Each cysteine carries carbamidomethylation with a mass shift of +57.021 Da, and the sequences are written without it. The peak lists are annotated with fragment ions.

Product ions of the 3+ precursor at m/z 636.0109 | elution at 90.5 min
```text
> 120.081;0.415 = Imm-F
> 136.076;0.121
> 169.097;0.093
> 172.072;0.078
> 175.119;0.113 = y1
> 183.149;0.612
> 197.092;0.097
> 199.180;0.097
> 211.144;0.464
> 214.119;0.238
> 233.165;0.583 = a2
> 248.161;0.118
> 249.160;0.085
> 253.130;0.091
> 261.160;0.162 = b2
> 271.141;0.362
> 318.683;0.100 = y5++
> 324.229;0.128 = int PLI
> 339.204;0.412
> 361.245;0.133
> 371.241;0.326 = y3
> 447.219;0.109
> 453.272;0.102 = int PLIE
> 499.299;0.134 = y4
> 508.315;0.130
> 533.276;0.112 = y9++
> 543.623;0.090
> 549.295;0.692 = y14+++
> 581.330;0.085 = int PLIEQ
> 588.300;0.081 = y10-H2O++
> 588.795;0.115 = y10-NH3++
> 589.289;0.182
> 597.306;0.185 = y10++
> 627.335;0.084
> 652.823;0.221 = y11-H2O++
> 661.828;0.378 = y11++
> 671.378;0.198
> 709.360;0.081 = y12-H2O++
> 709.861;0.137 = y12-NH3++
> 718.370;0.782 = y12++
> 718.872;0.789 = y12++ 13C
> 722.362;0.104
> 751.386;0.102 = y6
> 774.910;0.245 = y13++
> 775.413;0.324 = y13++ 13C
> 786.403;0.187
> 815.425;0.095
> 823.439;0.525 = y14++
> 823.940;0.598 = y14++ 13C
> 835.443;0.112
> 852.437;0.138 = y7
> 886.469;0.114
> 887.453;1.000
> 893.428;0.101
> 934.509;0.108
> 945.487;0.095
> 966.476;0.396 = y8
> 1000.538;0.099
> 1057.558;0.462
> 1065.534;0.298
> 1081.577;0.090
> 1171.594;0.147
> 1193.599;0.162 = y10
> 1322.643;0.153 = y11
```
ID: LFPLIEQVNTDHQPVR
Estimated confidence: confident
Other contenders: none
PTMs: none
Monoisotopic mass: 1905.0108 Da
Mass error: +0.0 ppm
Backbone bonds with an ion: 13 of 15
Protein: Antitoxin RelJ (relJ, P9WF25)
Location: 12-27
Taxon: Mycobacterium tuberculosis
Precursor neutral mass: 1905.011 Da
Residues the ladder does not order: L1-F2, P14-V15
Further peaks fit a co-eluting peptide: VNGITDYFLTK [z=2] - 214.119 (b2) | 248.161 (y2) | 271.141 (b3) | 361.245 (y3) | 508.315 (y4) | 671.378 (y5) | 786.403 (y6) | 887.453 (y7) | 1000.538 (y8) | 1057.558 (y9) | 1171.594 (y10)

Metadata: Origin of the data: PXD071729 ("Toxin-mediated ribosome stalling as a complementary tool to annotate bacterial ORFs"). The sample is from Mycobacterium tuberculosis H37Rv. Proteins were digested with trypsin. Mass spectrometer used: Orbitrap Eclipse.